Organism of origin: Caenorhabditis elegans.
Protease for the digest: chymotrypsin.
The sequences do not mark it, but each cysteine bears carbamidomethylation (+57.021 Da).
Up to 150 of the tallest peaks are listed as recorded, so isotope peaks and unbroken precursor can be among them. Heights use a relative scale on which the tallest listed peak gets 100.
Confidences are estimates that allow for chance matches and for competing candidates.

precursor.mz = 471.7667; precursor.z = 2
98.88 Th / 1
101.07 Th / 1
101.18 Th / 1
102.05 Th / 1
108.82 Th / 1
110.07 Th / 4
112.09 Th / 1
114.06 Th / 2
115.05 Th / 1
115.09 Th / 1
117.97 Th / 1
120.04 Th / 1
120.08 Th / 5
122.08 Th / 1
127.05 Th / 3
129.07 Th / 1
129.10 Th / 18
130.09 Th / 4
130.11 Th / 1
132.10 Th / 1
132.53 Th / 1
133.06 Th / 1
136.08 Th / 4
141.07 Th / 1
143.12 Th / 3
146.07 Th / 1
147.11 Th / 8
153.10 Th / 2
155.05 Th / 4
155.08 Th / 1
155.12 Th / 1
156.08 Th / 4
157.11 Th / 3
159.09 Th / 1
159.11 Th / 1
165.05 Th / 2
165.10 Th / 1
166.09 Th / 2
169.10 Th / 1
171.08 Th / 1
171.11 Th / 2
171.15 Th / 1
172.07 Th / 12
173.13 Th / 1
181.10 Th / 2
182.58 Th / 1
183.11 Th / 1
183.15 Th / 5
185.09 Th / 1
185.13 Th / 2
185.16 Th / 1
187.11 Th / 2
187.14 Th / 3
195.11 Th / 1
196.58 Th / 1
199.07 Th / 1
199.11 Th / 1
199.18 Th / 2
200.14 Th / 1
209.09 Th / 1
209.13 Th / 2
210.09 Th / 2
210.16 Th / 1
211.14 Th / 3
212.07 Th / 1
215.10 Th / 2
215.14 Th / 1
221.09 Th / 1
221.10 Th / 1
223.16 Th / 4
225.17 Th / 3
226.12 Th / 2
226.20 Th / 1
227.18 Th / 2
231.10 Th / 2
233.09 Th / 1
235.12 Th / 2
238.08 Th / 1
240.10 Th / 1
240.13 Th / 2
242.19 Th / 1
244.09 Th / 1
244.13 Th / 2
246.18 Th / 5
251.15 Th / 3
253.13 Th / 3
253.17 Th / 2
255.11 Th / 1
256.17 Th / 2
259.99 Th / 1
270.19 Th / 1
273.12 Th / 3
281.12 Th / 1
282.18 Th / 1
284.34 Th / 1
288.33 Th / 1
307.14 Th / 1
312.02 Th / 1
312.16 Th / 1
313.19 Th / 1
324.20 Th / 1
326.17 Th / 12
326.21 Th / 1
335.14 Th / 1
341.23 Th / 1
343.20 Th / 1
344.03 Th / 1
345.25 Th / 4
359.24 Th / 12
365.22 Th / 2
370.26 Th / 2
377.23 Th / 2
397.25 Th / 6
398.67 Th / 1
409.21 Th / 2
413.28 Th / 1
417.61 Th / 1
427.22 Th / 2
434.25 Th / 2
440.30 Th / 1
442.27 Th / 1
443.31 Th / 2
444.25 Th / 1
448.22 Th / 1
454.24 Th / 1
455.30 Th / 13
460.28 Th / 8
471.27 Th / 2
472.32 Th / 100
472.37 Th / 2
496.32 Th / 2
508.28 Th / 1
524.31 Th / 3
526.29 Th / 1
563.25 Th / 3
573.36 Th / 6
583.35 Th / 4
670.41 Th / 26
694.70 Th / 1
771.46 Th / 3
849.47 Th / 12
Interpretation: GNTPIDVVK
Certainty: 99%
Close rivals: nothing close
Formula: C41H71N11O14
Calculated mass: 941.5182 Da
Precursor error: +0.7 ppm
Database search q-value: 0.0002
Taxon: Caenorhabditis elegans
Precursor neutral mass: 941.519 Da
Annotated peaks: 129.10 -> y1-H2O; 130.09 -> y1-NH3; 130.11 -> y1-H2O 13C; 147.11 -> y1; 155.05 -> b2-NH3; 172.07 -> b2; 246.18 -> y2; 255.11 -> b3-H2O; 273.12 -> b3; 326.17 -> int(PID); 345.25 -> y3; 377.23 -> y7-H2O 2+; 427.22 -> int(TPID); 434.25 -> y8-H2O 2+; 442.27 -> y4-H2O; 460.28 -> y4; 524.31 -> int(PIDVV); 573.36 -> y5; 670.41 -> y6; 771.46 -> y7